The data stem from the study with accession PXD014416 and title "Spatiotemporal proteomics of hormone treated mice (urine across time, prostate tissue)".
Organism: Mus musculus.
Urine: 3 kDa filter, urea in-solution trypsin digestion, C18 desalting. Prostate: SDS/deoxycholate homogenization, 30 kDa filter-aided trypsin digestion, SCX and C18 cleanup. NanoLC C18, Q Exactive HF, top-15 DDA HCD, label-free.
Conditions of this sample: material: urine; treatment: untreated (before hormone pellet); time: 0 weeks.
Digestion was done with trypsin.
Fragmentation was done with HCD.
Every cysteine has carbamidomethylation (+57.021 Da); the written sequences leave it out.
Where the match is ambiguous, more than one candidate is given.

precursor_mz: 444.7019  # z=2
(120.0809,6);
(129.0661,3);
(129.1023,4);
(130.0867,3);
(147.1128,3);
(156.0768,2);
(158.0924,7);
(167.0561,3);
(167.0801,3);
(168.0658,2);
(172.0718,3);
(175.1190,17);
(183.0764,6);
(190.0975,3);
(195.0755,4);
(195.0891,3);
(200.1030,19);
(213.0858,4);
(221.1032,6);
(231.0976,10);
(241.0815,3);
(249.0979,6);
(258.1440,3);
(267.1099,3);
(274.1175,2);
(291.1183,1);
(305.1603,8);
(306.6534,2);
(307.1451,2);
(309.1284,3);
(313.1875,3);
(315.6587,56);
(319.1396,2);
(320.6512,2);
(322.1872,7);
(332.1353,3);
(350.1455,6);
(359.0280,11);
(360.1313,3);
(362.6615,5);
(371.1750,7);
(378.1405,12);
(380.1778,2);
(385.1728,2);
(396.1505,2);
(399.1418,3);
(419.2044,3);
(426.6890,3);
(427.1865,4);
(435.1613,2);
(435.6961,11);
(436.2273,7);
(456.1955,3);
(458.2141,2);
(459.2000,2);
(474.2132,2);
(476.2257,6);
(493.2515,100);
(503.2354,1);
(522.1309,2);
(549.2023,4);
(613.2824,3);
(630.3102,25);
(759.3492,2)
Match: EEHGNFR (confident, 99%)
PTMs: none
Elemental formula: C37H53N13O13
Bond coverage: 6 of 6
Observed mass: 887.389 Da
Peptide ends: one end was not made by the enzyme
Stretches of unproven order: none
Peak labels:
120.0809	F immonium
158.0924	y1-NH3
172.0718	internal GN
175.1190	y1
195.0891	internal HG
231.0976	a2
241.0815	b2-H2O
249.0979	internal EH-H2O
267.1099	internal EH
305.1603	y2-NH3
307.1451	y5-NH3++
309.1284	internal HGN
315.6587	y5++
319.1396	internal GNF
322.1872	y2
371.1750	y6-H2O++
378.1405	b3-H2O
380.1778	y6++
396.1505	b3
419.2044	y3-NH3
435.1613	b4-H2O
435.6961	precursor-H2O++
436.2273	y3
456.1955	internal HGNF
476.2257	y4-NH3
493.2515	y4
549.2023	b5-H2O
613.2824	y5-NH3
630.3102	y5
759.3492	y6